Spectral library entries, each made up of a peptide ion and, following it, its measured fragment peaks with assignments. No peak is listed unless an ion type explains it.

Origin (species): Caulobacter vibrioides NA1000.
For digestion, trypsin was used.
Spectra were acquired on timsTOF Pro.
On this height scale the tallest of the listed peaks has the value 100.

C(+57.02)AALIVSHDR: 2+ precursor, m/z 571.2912
303.118: 100% "b3"
416.192: 14% "b4"
514.237: 76% "y4"
562.780: 22% "p-NH3²⁺"
613.302: 56% "y5"
726.385: 74% "y6"
839.473: 22% "y7"
910.510: 88% "y8"
981.535: 18% "y9"
Estimated confidence: 99%

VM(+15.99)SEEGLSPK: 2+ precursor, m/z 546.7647
247.113: 8% "b2"
331.195: 11% "y3"
501.298: 15% "y5"
514.763: 26% "p-CH4SO²⁺"
515.269: 28% "p-CH4SO²⁺+i"
537.757: 21% "p-H2O²⁺"
630.343: 26% "y6"
828.414: 23% "y8-H2O"
846.414: 100% "y8"
975.445: 33% "y9-H2O"
993.449: 46% "y9"
1092.520: 99% "p"
Estimated confidence: 99%